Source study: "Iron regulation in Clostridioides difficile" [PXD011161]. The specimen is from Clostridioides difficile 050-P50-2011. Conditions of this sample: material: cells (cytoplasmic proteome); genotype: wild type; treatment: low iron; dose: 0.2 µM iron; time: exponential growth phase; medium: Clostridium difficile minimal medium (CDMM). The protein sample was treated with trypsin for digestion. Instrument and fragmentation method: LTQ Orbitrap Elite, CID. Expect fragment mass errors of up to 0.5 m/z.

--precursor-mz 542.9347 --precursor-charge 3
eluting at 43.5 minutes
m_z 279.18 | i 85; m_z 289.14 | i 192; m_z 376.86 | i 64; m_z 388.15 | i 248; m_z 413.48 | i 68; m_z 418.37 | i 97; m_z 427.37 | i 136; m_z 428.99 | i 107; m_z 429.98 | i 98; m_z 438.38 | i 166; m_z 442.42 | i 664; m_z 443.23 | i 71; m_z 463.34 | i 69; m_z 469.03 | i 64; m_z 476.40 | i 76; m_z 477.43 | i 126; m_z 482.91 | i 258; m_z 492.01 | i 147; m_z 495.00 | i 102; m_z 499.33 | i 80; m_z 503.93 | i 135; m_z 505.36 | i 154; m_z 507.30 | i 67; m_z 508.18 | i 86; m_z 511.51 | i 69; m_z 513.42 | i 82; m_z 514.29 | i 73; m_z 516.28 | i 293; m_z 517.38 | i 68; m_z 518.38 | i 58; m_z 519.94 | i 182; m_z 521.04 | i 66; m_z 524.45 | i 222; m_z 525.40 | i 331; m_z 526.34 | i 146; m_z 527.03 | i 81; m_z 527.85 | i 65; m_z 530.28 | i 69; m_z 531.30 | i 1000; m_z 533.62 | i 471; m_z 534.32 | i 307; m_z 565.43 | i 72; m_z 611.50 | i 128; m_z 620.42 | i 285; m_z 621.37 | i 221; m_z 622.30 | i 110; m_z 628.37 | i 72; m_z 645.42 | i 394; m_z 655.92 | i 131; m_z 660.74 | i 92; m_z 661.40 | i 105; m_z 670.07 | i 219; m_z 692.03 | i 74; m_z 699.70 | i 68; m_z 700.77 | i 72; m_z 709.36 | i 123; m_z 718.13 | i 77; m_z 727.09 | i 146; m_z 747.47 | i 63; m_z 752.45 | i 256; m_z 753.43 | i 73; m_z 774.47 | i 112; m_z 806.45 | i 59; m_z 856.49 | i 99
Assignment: AHELGLMTEEQVNR, very high, 99%
Modified residues: none | Elemental formula: C67H111N21O24S | Calculated mass: 1625.7832 Da | Precursor mass error: -0.5 ppm | Intensity explained: 34% | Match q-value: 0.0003 | Precursor neutral mass: 1625.782 Da | Order not shown by the fragments: A1-G5
Marked peaks: 645.42 = y5 or y11++ | 516.28 = y4 | 620.42 = b11++ | 482.91 = b9-H2O++ | 752.45 = b7 | 388.15 = y3 | 670.07 = b12++ | 289.14 = y2 | 438.38 = y7++ | 492.01 = b9++ | 727.09 = b13++ | 427.37 = b8++ | 503.93 = y8++ | 774.47 = y6 | 418.37 = b8-H2O++ | 508.18 = b5 | 753.43 = b7 isotope | 628.37 = y5-NH3 | 517.38 = y4 isotope | 376.86 = b7++